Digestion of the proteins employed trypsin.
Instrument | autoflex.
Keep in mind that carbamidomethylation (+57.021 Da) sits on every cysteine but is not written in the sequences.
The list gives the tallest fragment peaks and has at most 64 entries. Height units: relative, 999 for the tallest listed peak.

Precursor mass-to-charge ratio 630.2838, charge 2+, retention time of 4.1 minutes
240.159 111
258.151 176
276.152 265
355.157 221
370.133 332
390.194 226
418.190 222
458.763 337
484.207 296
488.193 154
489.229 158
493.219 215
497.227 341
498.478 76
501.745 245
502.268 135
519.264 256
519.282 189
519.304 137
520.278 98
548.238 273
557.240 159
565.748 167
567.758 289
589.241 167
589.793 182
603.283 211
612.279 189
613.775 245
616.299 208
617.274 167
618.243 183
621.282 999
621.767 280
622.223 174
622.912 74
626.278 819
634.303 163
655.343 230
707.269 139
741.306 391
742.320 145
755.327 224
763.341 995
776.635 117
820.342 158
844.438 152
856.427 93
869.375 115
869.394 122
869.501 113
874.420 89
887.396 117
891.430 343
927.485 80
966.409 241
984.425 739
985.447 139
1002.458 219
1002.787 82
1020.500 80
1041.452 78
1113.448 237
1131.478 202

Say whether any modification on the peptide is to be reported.
Yes. Reportable: cyclisation to pyroglutamate on the N-terminus.

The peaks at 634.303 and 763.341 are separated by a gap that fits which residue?
gap=129.038; residue=glutamate (E); residue mass=129.043

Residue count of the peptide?
Residue count: 10.

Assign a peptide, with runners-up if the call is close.
(-17.03)-QQEKEDKDEK 99%

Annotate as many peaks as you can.
m/z 276.152: y2 +EK
m/z 519.282: y4 +KD
m/z 634.303: y5 +D
m/z 763.341: y6 +E
m/z 891.430: y7 +K
m/z 1020.500: y8 +E
m/z 497.227: b4
m/z 626.278: b5 +E
m/z 741.306: b6 +D
m/z 869.394: b7 +K
m/z 984.425: b8 +D
m/z 1113.448: b9 +E
m/z 557.240: b9^2+
m/z 616.299: y5-18
m/z 617.274: y5-17
m/z 874.420: y7-17
m/z 1002.458: y8-18
m/z 501.745: y8-18^2+
m/z 966.409: b8-18
m/z 484.207: b8-17^2+
m/z 548.238: b9-18^2+
m/z 621.282: parent-18^2+
m/z 621.767: parent-17^2+

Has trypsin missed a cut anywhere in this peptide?
Count: 2. Location: after K4 and K7.

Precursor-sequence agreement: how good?
That is an error of -11.6 ppm, since the calculated m/z is 630.2911.

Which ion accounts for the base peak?
For m/z 621.282, the assignment is parent-18^2+: the whole peptide after loss of water.